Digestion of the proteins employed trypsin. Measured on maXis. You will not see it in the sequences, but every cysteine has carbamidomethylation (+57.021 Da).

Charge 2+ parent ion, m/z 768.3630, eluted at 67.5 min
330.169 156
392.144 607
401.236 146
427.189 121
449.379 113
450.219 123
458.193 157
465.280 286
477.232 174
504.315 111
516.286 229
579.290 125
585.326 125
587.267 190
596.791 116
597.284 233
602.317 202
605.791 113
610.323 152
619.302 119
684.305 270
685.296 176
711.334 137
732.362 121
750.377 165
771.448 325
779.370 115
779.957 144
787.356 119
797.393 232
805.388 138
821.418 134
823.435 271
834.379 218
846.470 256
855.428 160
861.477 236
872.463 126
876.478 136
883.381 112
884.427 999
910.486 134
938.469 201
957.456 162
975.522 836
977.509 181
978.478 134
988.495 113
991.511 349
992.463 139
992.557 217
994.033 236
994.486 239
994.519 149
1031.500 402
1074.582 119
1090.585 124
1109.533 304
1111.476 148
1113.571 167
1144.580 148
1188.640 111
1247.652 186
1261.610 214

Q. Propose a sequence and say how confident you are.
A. FEDLFSLSSMGFR, almost certain

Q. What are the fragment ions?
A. [(597.284, "y5"), (684.305, "y6"), (797.393, "y7"), (884.427, "y8"), (1031.500, "y9"), (1144.580, "y10"), (392.144, "b3")]

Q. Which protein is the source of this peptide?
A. DNA mismatch repair protein MLH1 (MLH1, Q9ZRV4), residues 109 to 121 (other genes whose proteins hold it: 5).

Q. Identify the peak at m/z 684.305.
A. That peak, m/z 684.305, is y6: the last 6 residues (SSMGFR), charge 1+.

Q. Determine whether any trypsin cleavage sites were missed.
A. Missed cleavages: none.

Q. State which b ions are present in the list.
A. b3.